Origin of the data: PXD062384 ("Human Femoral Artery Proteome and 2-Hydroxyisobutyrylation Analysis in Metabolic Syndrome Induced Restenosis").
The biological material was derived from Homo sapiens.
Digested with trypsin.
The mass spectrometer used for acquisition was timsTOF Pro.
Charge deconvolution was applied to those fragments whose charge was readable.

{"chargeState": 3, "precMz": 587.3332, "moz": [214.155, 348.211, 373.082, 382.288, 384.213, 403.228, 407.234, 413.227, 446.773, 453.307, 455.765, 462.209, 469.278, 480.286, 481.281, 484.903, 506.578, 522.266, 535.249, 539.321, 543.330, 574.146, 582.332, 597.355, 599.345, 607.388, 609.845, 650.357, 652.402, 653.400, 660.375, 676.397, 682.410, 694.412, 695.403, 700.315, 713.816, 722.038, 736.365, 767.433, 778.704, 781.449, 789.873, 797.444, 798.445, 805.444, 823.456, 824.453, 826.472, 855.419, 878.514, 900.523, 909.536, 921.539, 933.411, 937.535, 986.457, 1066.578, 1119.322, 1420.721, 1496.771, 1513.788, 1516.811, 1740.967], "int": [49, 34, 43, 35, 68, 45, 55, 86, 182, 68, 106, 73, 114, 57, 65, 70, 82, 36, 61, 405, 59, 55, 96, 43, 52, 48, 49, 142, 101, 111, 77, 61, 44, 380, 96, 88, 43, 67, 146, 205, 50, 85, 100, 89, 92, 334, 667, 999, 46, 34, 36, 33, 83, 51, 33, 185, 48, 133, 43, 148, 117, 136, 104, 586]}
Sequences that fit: {"KPLAEIDGIELTYGIK": "90%"}
Modifications: none | Error: +0.6 ppm | Matched intensity: 51% | Bond coverage: 7 of 15 | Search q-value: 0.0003 | Taxon: Homo sapiens | Termini: one end was not made by the enzyme | Order not fixed by the main ion series: K1-E5, L11-T12, Y13-K16
Peak assignments: 480.286: y4, 694.412: y6, 823.456: y7, 539.321: b5, 652.402: b6, 767.433: b7, 384.213: b7^2, 824.453: b8, 937.535: b9, 469.278: b9^2, 1066.578: b10, 676.397: y6-H2O, 805.444: y7-H2O, 403.228: y7-H2O^2, 1516.811: y14-H2O, 798.445: b15-H2O^2, 909.536: a9